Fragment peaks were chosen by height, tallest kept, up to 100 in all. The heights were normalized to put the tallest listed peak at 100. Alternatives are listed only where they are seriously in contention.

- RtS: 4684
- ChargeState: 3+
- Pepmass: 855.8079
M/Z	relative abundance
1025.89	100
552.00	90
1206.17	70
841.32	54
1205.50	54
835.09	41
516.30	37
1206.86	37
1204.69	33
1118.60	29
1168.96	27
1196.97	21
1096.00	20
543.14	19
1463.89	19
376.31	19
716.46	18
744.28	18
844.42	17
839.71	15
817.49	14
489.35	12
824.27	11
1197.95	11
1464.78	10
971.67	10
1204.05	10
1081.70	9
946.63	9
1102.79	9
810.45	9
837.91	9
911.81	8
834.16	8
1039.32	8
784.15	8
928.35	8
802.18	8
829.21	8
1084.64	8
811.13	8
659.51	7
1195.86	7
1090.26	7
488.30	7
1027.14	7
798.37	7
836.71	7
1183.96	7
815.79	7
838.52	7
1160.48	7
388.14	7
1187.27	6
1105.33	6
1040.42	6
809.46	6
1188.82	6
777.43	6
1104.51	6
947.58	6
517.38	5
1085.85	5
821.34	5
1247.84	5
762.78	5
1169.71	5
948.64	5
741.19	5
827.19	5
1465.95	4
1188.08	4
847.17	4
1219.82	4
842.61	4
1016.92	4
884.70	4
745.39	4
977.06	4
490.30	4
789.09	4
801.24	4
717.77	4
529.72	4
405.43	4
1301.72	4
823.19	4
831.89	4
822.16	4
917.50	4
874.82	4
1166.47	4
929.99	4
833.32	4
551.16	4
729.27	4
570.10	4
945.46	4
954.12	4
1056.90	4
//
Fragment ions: 376.31 y1 +K[TMT6plex]; 489.35 y2 +L; 659.51 y3 +K[Acetyl]; 716.46 y4 +G; 817.49 y5 +T; 946.63 y6 +E; 1102.79 y7 +R; 552.00 y7²⁺; 911.81 y13²⁺; 977.06 y14²⁺ +M; 1025.89 y15²⁺ +P; 388.14 b2 +[TMT6plex]-TG; 516.30 b3 +Q; 744.28 b5 +PM; 810.45 b12²⁺; 954.12 b15²⁺ +ETG; 1039.32 b16²⁺ +K[Acetyl]; 1096.00 b17²⁺ +L; 488.30 a3; 490.30 y2 13C; 517.38 b3 13C; 745.39 b5 13C; 947.58 y6 13C
Plausible peptides:
1. [TMT6plex]-TGQPMINLYTDRETGK[Acetyl]LK[TMT6plex]: confident
Mods: a TMT 6/10/11-plex tag on the N-terminus, acetylation on K16 and a TMT 6/10/11-plex tag on K18 | Explained intensity: 34% | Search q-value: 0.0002 | Source protein: RNA-binding protein FUS (FUS, P35637) | Position in protein: 317-334 | Organism: Homo sapiens | Neutral mass: 2564.402 Da | Stretches of unproven order: T1-G2, I6-D11

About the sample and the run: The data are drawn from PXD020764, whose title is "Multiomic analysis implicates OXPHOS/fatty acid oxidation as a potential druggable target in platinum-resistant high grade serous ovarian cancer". The sample was taken from Homo sapiens. Sample conditions: material: cells; health: high grade serous ovarian cancer; extract: acetyl-lysine peptide enrichment (acetylome); multiplexed conditions: cell line pairs (platinum-sensitive and resistant), carboplatin 8 h, 24 h or vehicle, plus bridge channel. Digestion: trypsin. Instrument = Orbitrap Fusion; fragmentation = CID. Expect fragment mass errors of up to 0.5 m/z.